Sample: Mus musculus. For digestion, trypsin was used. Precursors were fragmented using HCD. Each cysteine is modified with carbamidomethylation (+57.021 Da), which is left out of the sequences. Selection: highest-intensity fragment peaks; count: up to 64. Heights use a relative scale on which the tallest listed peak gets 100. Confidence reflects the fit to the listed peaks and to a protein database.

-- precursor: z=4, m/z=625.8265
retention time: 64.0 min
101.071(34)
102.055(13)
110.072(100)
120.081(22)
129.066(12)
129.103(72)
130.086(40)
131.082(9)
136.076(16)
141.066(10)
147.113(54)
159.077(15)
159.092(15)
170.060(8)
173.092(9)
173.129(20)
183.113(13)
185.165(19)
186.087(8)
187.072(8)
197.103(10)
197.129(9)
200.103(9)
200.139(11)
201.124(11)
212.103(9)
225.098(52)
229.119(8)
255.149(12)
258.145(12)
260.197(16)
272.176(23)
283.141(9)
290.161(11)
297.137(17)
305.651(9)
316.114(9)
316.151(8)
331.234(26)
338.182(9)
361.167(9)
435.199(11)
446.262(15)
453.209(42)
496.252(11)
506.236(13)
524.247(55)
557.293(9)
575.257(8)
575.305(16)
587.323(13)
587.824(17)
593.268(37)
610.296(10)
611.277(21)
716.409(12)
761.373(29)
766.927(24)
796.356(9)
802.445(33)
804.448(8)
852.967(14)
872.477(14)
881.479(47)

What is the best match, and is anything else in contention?
HSLDASQGTATGPRGIFTKEDALK (prob. 0.99)

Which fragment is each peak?
101.07 = imm(Q) | 102.06 = imm(E) | 110.07 = imm(H) | 120.08 = imm(F) | 129.10 = y1-H2O | 130.09 = y1-NH3 | 131.08 = internal-AS-CO | 141.07 = internal-AS-H2O | 147.11 = y1 | 159.08 = internal-AS | 173.09 = internal-TA | 173.13 = internal-SL-CO | 183.11 = internal-SL-H2O | 186.09 = internal-QG | 187.07 = internal-DA | 197.10 = a2 | 201.12 = internal-SL | 225.10 = b2 | 229.12 = internal-LD | 258.15 = internal-KE | 260.20 = y2 | 297.14 = b6-H2O^2 | 316.11 = internal-EDA | 316.15 = internal-SLD | 331.23 = y3 | 338.18 = b3 | 361.17 = b7-H2O^2 | 435.20 = b4-H2O | 446.26 = y4 | 453.21 = b4 | 496.25 = a5 | 506.24 = b5-H2O | 524.25 = b5 | 557.29 = y5-H2O | 575.31 = y5 | 593.27 = b6-H2O | 611.28 = b6 | 766.93 = y14^2 | 796.36 = b8 | 802.45 = y15^2 | 804.45 = y7 | 852.97 = y16^2 | 872.48 = y17-H2O^2 | 881.48 = y17^2

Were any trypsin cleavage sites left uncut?
Yes; the enzyme missed 2, after R14 and K19.